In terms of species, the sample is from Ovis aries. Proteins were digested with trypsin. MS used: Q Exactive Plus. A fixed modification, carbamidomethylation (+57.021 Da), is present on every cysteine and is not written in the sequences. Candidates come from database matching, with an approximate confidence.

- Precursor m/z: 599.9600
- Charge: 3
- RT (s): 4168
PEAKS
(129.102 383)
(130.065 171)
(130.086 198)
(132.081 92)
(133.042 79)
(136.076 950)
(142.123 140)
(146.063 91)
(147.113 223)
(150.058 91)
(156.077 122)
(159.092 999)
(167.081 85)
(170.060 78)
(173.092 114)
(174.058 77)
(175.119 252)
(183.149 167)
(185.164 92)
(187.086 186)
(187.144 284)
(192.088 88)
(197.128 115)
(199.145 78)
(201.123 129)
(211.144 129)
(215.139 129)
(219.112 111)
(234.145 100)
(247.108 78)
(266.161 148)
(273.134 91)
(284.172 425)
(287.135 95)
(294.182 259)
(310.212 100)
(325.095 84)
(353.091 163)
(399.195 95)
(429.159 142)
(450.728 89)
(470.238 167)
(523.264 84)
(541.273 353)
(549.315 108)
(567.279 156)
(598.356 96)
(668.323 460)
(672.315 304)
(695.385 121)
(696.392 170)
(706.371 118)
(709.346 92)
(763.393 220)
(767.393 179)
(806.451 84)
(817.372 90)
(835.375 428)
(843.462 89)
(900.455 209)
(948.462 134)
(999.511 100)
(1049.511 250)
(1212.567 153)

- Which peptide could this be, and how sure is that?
  ITANWYTIYMAADHK
P(correct): 99%

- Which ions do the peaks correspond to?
  129.102 y1-H2O | 130.086 y1-NH3 | 136.076 immonium Y | 147.113 y1 | 159.092 immonium W | 173.092 internal TA | 187.144 a2 | 197.128 b2-H2O | 215.139 b2 | 266.161 y2-H2O | 284.172 y2 | 287.135 internal TAN | 399.195 y3 | 470.238 y4 | 523.264 y5-H2O | 541.273 y5 | 672.315 y6 | 817.372 y7-H2O | 835.375 y7 | 948.462 y8 | 1049.511 y9 | 1212.567 y10

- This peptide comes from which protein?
  Lipocalin/cytosolic fatty-acid binding domain-containing protein (JEQ12_019609, A0A835ZQH8), residues 1090 to 1104 (not unique: other genes encoding it, 1).

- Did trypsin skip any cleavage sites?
  None were missed.

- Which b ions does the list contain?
  b2.

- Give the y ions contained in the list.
  y1, y2, y3, y4, y5, y6, y7, y8, y9 and y10.